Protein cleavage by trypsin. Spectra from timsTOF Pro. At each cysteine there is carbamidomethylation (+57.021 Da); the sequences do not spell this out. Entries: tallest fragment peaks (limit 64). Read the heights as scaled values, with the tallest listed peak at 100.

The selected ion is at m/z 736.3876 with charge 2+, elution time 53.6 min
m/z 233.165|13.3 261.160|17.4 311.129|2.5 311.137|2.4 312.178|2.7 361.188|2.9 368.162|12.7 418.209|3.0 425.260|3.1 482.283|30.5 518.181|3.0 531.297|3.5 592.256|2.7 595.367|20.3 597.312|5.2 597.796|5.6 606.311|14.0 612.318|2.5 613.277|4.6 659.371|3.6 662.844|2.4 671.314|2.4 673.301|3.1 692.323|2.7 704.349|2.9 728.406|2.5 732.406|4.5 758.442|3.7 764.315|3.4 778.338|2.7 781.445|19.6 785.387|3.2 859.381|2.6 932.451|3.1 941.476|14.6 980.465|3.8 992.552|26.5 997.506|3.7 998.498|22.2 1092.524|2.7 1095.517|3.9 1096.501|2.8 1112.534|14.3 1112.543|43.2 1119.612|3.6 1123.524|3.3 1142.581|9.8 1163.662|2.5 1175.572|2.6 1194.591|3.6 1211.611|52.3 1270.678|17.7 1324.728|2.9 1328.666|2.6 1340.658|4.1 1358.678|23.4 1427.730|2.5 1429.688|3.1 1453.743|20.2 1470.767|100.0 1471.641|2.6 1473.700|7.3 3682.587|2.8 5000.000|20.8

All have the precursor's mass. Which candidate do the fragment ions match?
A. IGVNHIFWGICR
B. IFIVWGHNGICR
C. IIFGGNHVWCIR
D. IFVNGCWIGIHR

D.

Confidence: near certain, 99%
Ions assigned: {"y10": 1211.611, "y9": 1112.543, "y4": 482.283, "y11": 1358.678, "y8": 998.498, "y5": 595.367, "y6": 781.445, "b2": 261.160, "y7": 941.476, "y10++": 606.311, "a2": 233.165, "b10-H2O": 1142.581, "y10-NH3++": 597.796, "y9-NH3": 1095.517, "y10-NH3": 1194.591, "b5": 531.297, "y3": 425.260, "internal FVNG": 418.209, "internal NGCW": 518.181, "internal FVN": 361.188, "y2": 312.178}